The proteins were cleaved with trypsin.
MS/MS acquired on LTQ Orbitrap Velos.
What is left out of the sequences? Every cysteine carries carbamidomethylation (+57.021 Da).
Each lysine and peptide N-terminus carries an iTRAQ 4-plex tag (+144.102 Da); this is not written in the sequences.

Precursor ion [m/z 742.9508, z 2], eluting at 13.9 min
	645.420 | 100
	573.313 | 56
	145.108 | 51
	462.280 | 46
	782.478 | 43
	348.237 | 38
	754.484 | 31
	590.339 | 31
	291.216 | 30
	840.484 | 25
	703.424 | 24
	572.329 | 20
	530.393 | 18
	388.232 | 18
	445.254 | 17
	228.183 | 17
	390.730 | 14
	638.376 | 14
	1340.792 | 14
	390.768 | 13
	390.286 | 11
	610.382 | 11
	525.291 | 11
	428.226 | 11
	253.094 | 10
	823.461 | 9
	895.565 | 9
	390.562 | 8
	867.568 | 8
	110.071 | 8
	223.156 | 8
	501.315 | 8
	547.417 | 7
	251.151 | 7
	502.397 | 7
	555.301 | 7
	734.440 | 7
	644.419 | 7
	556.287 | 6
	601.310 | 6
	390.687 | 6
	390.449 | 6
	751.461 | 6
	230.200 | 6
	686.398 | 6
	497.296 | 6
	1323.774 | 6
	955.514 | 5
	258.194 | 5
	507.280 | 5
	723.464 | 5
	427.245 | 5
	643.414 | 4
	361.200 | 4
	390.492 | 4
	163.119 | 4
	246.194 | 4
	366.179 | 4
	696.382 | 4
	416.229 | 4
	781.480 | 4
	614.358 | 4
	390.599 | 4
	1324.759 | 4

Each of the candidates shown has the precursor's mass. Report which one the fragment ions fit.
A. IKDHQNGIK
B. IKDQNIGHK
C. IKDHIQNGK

Option C, IKDHIQNGK.

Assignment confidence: secure
Marked peaks: 110.071 -> immonium H | 145.108 -> intact tag | 223.156 -> int HI-CO | 230.200 -> a1+ | 251.151 -> int HI | 253.094 -> int DH | 258.194 -> b1+ | 291.216 -> y1+ | 348.237 -> y2+ | 366.179 -> int DHI | 388.232 -> int KD | 445.254 -> y3-NH3+ | 462.280 -> y3+ | 502.397 -> a2+ | 525.291 -> int KDH | 530.393 -> b2+ | 572.329 -> y4-H2O+ | 573.313 -> y4-NH3+ | 590.339 -> y4+ | 614.358 -> y8++ | 638.376 -> int KDHI | 645.420 -> b3+ | 686.398 -> y5-NH3+ | 703.424 -> y5+ | 734.440 -> prec-NH3++ | 754.484 -> a4+ | 782.478 -> b4+ | 823.461 -> y6-NH3+ | 840.484 -> y6+ | 867.568 -> a5+ | 895.565 -> b5+ | 955.514 -> y7+